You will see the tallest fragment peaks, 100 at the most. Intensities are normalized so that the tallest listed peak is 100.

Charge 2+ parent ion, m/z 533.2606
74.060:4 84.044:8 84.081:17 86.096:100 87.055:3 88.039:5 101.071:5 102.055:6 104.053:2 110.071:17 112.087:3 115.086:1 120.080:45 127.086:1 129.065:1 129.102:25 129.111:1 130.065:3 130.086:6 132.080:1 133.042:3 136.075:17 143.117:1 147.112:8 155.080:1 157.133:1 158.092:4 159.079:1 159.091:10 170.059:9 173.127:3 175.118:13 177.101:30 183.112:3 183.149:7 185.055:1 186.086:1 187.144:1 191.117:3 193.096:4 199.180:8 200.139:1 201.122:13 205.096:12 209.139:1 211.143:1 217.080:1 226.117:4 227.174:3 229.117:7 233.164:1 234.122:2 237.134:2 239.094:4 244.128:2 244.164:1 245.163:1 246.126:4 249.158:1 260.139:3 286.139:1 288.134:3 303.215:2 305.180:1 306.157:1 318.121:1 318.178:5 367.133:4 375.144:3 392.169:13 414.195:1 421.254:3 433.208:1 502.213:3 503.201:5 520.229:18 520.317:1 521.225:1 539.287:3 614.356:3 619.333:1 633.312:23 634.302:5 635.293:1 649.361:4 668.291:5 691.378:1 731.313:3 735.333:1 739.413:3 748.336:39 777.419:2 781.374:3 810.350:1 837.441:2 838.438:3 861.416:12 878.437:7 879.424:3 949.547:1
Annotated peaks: immonium Q-NH3 at 84.044, immonium L/I at 86.096, immonium D at 88.039, immonium Q at 101.071, immonium R-NH3 at 112.087, immonium F at 120.080, immonium C(cam) at 133.042, y1-NH3 at 158.092, y1 at 175.118, a2 at 177.101, int QG at 186.086, int ID-CO at 201.122, b2 at 205.096, int ID at 229.117, y2-NH3 at 318.121, b3 at 318.178, y3-NH3 at 375.144, y3 at 392.169, int DIQG at 414.195, b4 at 433.208, y4-H2O at 502.213, y4-NH3 at 503.201, y4 at 520.229, y5 at 633.312, y6-NH3 at 731.313, y6 at 748.336, y7 at 861.416
Candidate: GFIDIQGC[+57.0215]R (confidence 0.99)
Mods: carbamidomethylation on C8
Calculated mass: 1064.5073 Da
Intensity explained: 59%
Bonds covered: 6 of 8
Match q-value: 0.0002
Observed mass: 1064.507 Da
Stretches of unproven order: G1-F2, G7-C8

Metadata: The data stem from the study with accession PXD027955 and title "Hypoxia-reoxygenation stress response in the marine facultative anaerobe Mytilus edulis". Species: Mytilus edulis. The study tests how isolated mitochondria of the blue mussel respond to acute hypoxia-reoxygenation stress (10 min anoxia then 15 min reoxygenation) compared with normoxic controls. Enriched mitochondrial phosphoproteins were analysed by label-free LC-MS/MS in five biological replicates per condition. Digestion of the proteins employed trypsin. The peptides were measured on Q Exactive.